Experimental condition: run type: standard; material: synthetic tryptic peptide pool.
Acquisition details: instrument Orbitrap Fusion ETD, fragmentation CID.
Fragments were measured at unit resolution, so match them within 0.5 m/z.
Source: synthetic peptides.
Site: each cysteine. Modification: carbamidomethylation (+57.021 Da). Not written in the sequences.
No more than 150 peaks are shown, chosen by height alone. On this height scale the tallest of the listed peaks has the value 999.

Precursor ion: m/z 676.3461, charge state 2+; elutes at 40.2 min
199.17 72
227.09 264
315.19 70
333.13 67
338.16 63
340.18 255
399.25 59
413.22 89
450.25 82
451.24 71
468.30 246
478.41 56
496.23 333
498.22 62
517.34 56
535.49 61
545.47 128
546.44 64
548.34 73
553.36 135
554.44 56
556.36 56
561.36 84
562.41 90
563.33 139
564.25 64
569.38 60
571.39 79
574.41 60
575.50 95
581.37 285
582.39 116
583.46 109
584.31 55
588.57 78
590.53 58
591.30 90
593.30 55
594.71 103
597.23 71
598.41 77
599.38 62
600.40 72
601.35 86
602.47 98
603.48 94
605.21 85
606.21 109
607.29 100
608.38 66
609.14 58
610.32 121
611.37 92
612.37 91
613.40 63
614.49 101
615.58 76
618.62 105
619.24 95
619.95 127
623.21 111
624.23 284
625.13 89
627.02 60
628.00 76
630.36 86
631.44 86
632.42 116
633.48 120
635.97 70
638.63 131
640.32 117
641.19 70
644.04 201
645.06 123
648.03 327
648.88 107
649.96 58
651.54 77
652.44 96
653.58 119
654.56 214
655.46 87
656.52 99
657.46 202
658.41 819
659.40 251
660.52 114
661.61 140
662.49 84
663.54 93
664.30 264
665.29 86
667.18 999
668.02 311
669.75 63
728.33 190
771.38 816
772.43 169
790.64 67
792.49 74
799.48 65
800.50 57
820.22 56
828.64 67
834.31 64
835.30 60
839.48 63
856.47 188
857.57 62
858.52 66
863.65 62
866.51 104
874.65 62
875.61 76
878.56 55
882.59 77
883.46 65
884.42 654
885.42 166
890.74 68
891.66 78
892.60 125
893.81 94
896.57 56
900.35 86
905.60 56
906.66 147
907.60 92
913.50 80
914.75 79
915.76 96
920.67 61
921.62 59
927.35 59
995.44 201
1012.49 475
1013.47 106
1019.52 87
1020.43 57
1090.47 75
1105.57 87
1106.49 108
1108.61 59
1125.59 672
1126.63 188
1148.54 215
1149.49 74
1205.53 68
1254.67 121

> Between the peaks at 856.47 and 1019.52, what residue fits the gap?
A residue mass of 163.06, that of tyrosine (Y), matches the observed gap of 163.05.

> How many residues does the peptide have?
It has 11 residues.

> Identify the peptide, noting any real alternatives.
1. PELQLFQYEGK, probability 0.99

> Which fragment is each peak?
667.18 [precursor-H2O(2+)], 771.38 [y6], 1125.59 [y9], 884.42 [y7], 1012.49 [y8], 496.23 [y4], 581.37 [b5], 624.23 [y5], 227.09 [b2], 340.18 [b3], 468.30 [b4], 1148.54 [b9], 995.44 [y8-NH3], 728.33 [b6], 1126.63 [y9 isotope], 856.47 [b7], 772.43 [y6 isotope], 885.42 [y7 isotope], 563.33 [b5-H2O or y9(2+)], 1254.67 [y10], 582.39 [b5 isotope], 1013.47 [y8 isotope], 625.13 [y5 isotope], 1019.52 [b8], 450.25 [b4-H2O], 1149.49 [b9 isotope], 199.17 [a2], 315.19 [y3-H2O], 1205.53 [b10], 333.13 [y3], 839.48 [b7-NH3], 857.57 [b7 isotope], 1108.61 [y9-NH3], 1020.43 [b8 isotope]

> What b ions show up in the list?
b2, b3, b4, b5, b6, b7, b8, b9 and b10.

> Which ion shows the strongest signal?
The ion precursor-H2O(2+) gives the peak at m/z 667.18; it corresponds to the whole peptide after loss of water.

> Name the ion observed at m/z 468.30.
m/z: 468.30 | Ion: b4 | Description: the first 4 residues (PELQ), charge 1+

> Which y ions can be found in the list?
y3, y4, y5, y6, y7, y8, y9 and y10.